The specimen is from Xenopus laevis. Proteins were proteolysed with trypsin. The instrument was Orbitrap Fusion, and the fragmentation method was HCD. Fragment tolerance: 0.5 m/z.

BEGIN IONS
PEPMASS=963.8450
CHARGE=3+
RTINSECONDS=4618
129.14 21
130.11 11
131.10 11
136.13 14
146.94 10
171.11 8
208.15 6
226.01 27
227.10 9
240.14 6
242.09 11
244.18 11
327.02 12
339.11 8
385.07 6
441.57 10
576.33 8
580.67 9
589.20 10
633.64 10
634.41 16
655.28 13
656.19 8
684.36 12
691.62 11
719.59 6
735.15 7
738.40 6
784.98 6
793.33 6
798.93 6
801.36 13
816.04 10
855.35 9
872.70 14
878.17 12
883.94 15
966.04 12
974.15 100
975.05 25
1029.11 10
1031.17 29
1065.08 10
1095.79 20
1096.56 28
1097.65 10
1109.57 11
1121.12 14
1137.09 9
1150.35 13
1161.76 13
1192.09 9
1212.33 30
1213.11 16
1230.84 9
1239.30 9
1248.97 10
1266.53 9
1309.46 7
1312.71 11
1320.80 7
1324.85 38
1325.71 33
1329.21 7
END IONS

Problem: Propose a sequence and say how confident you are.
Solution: LQPQTMMIPPRTQTPPMGQTPQLGLK
Conf.: 99%
Lower-ranked matches: none

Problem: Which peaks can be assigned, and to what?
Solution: 146.94 = y1 | 655.28 = y6 | 1266.53 = y12 | 684.36 = y13++ | 798.93 = y15++ | 974.15 = y18++ | 1096.56 = y20++ | 1161.76 = y21++ | 1212.33 = y22++ | 1324.85 = y24++ | 242.09 = b2 | 339.11 = b3 | 1230.84 = b22++ | 129.14 = y1-H2O | 738.40 = y7-H2O

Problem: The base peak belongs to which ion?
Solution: m/z 974.15 corresponds to y18++, i.e. the last 18 residues (PPRTQTPPMGQTPQLGLK), charge 2+.

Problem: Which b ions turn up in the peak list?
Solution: b2, b3 and b22.

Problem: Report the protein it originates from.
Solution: Eukaryotic translation initiation factor 4 gamma 2 (XELAEV_18021771mg, A0A974HML4), residues 595 to 620; number of other genes with the same peptide: 3.